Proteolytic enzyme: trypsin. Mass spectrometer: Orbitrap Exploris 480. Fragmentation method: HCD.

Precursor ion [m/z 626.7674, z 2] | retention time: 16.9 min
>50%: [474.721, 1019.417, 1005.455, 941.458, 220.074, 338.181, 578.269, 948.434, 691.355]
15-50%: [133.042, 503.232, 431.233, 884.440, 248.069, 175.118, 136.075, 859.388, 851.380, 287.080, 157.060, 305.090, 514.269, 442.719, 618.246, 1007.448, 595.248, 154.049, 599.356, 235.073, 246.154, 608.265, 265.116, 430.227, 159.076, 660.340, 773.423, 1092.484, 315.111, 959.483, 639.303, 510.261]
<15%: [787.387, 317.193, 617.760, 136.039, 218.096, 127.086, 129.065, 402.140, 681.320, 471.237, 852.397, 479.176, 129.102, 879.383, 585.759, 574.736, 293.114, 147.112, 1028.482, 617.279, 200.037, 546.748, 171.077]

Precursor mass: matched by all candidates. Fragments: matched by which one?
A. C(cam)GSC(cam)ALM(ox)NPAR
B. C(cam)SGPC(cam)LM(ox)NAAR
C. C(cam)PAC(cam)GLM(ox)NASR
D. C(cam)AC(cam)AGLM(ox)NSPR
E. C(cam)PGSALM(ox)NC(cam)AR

Answer: B
In terms of matched b and y ions, the counts are 7 for A, 16 for B, 3 for C, 3 for D and 7 for E.

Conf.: almost certain
Explained peaks: 474.72: y_8++ | 1005.46: y_9 | 941.46: y_9-CH4SO | 220.07: a_2 | 578.27: y_5 | 948.43: y_8 | 691.36: y_6 | 133.04: a_1 | 503.23: y_9++ | 431.23: y_4 | 884.44: y_8-CH4SO | 248.07: b_2 | 175.12: y_1 | 851.38: y_7 | 287.08: b_3-H2O | 305.09: b_3 | 514.27: y_5-CH4SO | 442.72: y_8-CH4SO++ | 618.25: parent-NH3++ | 246.15: y_2 | 1092.48: y_10 | 315.11: int GPC(cam) | 787.39: y_7-CH4SO | 317.19: y_3 | 617.76: parent-H2O++ | 402.14: b_4 | 1028.48: y_10-CH4SO | 546.75: y_10++